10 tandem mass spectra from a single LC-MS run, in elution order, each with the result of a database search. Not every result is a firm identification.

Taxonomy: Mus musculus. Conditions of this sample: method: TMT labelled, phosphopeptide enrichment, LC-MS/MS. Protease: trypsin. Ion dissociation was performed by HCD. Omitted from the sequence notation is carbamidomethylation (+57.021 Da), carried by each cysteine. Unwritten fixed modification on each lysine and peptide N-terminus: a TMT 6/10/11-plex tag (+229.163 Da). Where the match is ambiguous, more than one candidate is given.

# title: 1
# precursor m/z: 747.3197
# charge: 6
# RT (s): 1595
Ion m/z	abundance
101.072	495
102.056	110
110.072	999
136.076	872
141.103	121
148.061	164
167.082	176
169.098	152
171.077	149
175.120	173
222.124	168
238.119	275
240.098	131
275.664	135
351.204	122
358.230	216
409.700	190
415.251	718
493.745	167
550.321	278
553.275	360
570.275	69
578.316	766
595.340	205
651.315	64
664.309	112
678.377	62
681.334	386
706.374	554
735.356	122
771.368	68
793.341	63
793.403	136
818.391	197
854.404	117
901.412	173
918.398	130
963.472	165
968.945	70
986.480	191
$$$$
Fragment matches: 101.072 Imm-Q, 110.072 Imm-H, 136.076 Imm-Y, 141.103 int(PA-28), 169.098 int(PA), 175.120 y1, 358.230 b1, 409.700 y7^2, 415.251 b2, 493.745 y9^2, 550.321 a3, 553.275 y5, 578.316 b3, 664.309 y6-17, 678.377 a4, 681.334 y6, 706.374 b4, 793.403 b5, 818.391 y7, 963.472 b7-98, 986.480 y9
Candidate peptides:
- QGYQSTS[Phospho]PALS[Phospho]PTHQNSHYRPSPPHT[Phospho]S[Phospho]PAHQGASYR 30%
- QGYQSTS[Phospho]PALS[Phospho]PTHQNSHYRPS[Phospho]PPHT[Phospho]SPAHQGASYR 20%
- QGYQST[Phospho]SPALS[Phospho]PTHQNSHYRPSPPHT[Phospho]S[Phospho]PAHQGASYR 5%
- QGYQST[Phospho]S[Phospho]PALS[Phospho]PTHQNSHYRPSPPHTS[Phospho]PAHQGASYR 5%
The doubt is over which residue is modified.

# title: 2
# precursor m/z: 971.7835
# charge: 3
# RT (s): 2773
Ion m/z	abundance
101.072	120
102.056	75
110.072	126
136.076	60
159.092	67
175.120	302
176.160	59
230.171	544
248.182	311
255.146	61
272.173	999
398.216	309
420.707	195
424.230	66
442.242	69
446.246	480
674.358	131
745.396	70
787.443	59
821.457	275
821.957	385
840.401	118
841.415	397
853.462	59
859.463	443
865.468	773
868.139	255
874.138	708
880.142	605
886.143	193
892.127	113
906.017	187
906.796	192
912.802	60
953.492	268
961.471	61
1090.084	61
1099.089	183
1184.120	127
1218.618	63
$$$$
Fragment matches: 102.056 Imm-E, 110.072 Imm-H, 136.076 Imm-Y, 175.120 y1, 230.171 cleaved tag, 255.146 y2-17, 272.173 y2, 420.707 b6^2, 442.242 y4-98, 446.246 b2, 821.457 b11-98^2, 821.957 b11-98^2 13C, 840.401 b6, 953.492 b7
Candidate peptides:
- TDHGAEIVYKS[Phospho]PVVS[Phospho]GDTS[Phospho]PR 75%

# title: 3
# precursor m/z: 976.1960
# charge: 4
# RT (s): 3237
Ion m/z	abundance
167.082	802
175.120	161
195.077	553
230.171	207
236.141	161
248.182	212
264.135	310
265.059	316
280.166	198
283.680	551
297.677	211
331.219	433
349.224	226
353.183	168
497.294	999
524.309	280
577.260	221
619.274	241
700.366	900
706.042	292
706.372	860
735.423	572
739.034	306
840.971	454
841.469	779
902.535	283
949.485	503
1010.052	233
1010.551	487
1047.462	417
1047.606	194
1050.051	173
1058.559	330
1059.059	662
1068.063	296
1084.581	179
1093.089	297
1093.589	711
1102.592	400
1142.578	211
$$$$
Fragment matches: 175.120 y1, 230.171 cleaved tag, 331.219 b1, 353.183 int(PASP), 497.294 b3-98, 524.309 y10^2, 577.260 b3-18, 735.423 y14^2, 840.971 y16^2, 841.469 y16^2 13C, 949.485 b7-98, 1010.052 y20-98^2, 1010.551 y20-98^2 13C, 1047.462 b7, 1047.606 y10
Candidate peptides:
- TPS[Phospho]PPEEPS[Phospho]PLPS[Phospho]PTAS[Phospho]PNHTLAPASPAPVRPR 70%
- TPS[Phospho]PPEEPS[Phospho]PLPS[Phospho]PT[Phospho]ASPNHTLAPASPAPVRPR 10%
The doubt is over which residue is modified.

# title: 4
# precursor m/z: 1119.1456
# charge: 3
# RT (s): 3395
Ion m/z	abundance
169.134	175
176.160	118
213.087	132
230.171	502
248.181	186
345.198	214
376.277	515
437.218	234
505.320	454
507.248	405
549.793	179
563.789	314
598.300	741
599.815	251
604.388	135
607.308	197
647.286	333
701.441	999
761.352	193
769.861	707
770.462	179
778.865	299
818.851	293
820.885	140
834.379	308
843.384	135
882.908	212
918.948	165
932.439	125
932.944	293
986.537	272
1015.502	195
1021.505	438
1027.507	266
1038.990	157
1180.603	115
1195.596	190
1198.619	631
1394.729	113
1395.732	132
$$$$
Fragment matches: 213.087 int(PD), 230.171 cleaved tag, 345.198 b1, 376.277 y1, 437.218 b5^2, 505.320 y2, 507.248 b7-98^2, 563.789 b8-98^2, 599.815 y9-98^2, 604.388 y3, 647.286 b9-98^2, 701.441 y4, 770.462 y5-98, 818.851 b12-98^2, 986.537 y7-98, 1198.619 y9-98, 1394.729 y11-98, 1395.732 y11-98 13C
Candidate peptides:
- DENERAS[Phospho]LS[Phospho]PMDEPVPDSES[Phospho]PVEK 98%

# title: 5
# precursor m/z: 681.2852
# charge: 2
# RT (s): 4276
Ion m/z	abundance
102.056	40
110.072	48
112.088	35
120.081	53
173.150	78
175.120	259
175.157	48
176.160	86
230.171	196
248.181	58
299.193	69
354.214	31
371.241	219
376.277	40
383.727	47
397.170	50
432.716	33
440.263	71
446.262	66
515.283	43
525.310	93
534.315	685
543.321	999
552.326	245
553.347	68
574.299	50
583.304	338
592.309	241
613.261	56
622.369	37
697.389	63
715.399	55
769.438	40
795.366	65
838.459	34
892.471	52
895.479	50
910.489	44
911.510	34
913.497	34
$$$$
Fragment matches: 112.088 Imm-R-17, 120.081 Imm-F, 175.120 y1, 230.171 cleaved tag, 354.214 y3-17, 371.241 y3, 397.170 b1, 440.263 y4-98, 446.262 b2-98, 553.347 y5-98, 613.261 b3-98
Candidate peptides:
- S[Phospho]FS[Phospho]IS[Phospho]PVR 99%

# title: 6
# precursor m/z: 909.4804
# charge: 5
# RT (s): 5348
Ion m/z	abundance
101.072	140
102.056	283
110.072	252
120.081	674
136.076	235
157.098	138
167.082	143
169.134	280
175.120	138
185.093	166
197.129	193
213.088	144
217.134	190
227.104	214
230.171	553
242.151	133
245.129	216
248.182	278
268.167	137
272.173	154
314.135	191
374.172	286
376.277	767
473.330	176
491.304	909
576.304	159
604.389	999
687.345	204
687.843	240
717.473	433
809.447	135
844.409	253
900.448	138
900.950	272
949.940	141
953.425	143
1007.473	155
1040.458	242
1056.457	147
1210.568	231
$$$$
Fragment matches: 102.056 Imm-E, 110.072 Imm-H, 120.081 Imm-F, 136.076 Imm-Y, 157.098 int(PS-28), 167.082 int(PS-18), 169.134 int(PV-28), 185.093 int(PS), 197.129 int(PV), 217.134 int(PF-28), 227.104 int(PE), 230.171 cleaved tag, 245.129 int(PF), 268.167 int(PVA), 314.135 int(PSE), 374.172 int(PFE), 376.277 y1, 491.304 y2, 604.389 y3, 687.345 b10-98^2, 687.843 b10-98^2 13C, 717.473 y4, 900.448 b14-98^2, 900.950 b14-98^2 13C
Candidate peptides:
- AEHICTYSLS[Phospho]PSELPVASVEKDSPESPFEVIIDK picked at isotope +2 30%
- AEHICTYS[Phospho]LSPSELPVASVEKDSPESPFEVIIDK picked at isotope +2 10%
- AEHICT[Phospho]YSLSPSELPVASVEKDSPESPFEVIIDK picked at isotope +2 10%
The doubt is over which residue is modified.

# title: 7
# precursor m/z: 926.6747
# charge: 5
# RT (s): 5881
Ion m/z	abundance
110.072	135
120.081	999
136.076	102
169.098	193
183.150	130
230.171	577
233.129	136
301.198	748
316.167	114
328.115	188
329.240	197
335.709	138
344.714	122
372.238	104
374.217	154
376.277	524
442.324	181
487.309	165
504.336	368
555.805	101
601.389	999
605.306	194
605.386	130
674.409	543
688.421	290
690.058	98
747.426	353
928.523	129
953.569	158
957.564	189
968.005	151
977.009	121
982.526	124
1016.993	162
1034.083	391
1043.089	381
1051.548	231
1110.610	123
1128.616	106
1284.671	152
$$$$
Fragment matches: 110.072 Imm-H, 120.081 Imm-F, 136.076 Imm-Y, 169.098 int(PA), 230.171 cleaved tag, 301.198 y3^2, 316.167 int(PAF), 328.115 int(PDD), 329.240 b1, 335.709 y4-18^2, 344.714 y4^2, 376.277 y1, 442.324 b2, 487.309 y2-17, 504.336 y2, 555.805 y8-18^2, 601.389 y3, 605.306 int(PGHALE), 605.386 b3, 674.409 b4-98, 688.421 y4, 747.426 int(PYEK), 957.564 int(PYEKPL), 982.526 b6, 1016.993 b16-98^2, 1034.083 y14-18^2, 1043.089 y14^2, 1051.548 b7-98, 1110.610 y8-18, 1128.616 y8
Candidate peptides:
- VLYS[Phospho]PIS[Phospho]PLS[Phospho]PGHALEPAFVPYEKPLPDDISPQK 80%
- VLYS[Phospho]PIS[Phospho]PLSPGHALEPAFVPYEKPLPDDIS[Phospho]PQK 5%
The doubt is over which residue is modified.

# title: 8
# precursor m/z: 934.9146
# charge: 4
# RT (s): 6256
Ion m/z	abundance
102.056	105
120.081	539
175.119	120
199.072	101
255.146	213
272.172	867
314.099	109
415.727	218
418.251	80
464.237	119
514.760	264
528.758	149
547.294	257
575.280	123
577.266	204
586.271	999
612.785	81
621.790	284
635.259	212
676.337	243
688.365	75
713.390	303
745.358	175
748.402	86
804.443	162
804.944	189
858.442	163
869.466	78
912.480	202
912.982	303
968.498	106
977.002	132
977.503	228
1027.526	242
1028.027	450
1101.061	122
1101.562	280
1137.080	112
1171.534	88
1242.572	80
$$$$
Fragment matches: 102.056 Imm-E, 120.081 Imm-F, 175.119 y1, 255.146 y2-17, 272.172 y2, 418.251 b2, 547.294 b3, 575.280 y5, 676.337 b4, 688.365 y6, 713.390 y12^2, 745.358 b5-98, 804.443 y14-98^2, 804.944 y14-98^2 13C, 858.442 b6-98, 912.480 y8-18, 977.002 y17-98^2, 977.503 y17-98^2 13C, 1027.526 y18-98^2, 1028.027 y18-98^2 13C, 1101.061 y19-98^2, 1101.562 y19-98^2 13C
Candidate peptides:
- STEES[Phospho]LS[Phospho]EDAFTESELS[Phospho]PIREELLSSEPR 95%

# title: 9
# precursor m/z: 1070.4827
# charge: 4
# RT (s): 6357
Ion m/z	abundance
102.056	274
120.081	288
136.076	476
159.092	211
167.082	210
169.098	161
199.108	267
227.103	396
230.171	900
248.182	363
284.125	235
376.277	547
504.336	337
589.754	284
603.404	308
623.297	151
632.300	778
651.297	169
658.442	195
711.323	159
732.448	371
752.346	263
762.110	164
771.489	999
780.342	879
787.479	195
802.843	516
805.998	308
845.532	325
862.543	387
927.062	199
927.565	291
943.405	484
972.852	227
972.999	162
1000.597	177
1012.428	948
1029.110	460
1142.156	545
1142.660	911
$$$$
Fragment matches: 102.056 Imm-E, 120.081 Imm-F, 136.076 Imm-Y, 199.108 int(PE-28), 227.103 int(PE), 230.171 cleaved tag, 284.125 int(PEG), 376.277 y1, 504.336 y2, 603.404 y3, 651.297 b4, 658.442 y7^2, 732.448 y4, 752.346 a5, 771.489 y9^2, 780.342 b5, 805.998 y10-98^2, 845.532 y5, 862.543 y11-98^2, 927.062 y12-98^2, 927.565 y12-98^2 13C, 943.405 b6, 1000.597 y13-98^2, 1012.428 b7-98, 1029.110 y14-98^2, 1142.156 y16-98^2, 1142.660 y16-98^2 13C
Candidate peptides:
- SSCSEYS[Phospho]PS[Phospho]IES[Phospho]DPEGFEIS[Phospho]PEKIIEVQK 95%

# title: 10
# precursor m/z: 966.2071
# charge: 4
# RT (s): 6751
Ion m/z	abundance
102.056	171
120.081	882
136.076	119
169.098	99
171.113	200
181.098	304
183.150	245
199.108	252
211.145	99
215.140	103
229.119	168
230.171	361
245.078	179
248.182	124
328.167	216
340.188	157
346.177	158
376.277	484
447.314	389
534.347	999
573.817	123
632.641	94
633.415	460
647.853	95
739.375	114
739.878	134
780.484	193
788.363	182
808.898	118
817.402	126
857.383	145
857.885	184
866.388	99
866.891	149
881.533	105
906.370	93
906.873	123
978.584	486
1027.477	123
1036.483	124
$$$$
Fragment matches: 102.056 Imm-E, 120.081 Imm-F, 171.113 int(PT-28), 181.098 int(PT-18), 183.150 int(PI-28), 199.108 int(PT), 211.145 int(PI), 229.119 int(ID), 230.171 cleaved tag, 245.078 int(DE), 328.167 int(FPT-18), 340.188 int(PIE), 346.177 int(FPT), 376.277 y1, 447.314 y2, 534.347 y3, 573.817 b6-98^2, 633.415 y4, 780.484 y5, 788.363 b9-98^2, 881.533 y6, 978.584 y7
Candidate peptides:
- MKES[Phospho]ETFS[Phospho]DSS[Phospho]PIEIIDEFPTFVSAK 40%
- MKESET[Phospho]FS[Phospho]DSS[Phospho]PIEIIDEFPTFVSAK 20%
- MKES[Phospho]ETFS[Phospho]DS[Phospho]SPIEIIDEFPTFVSAK 10%
- MKES[Phospho]ETFSDS[Phospho]S[Phospho]PIEIIDEFPTFVSAK 10%
The doubt is over which residue is modified.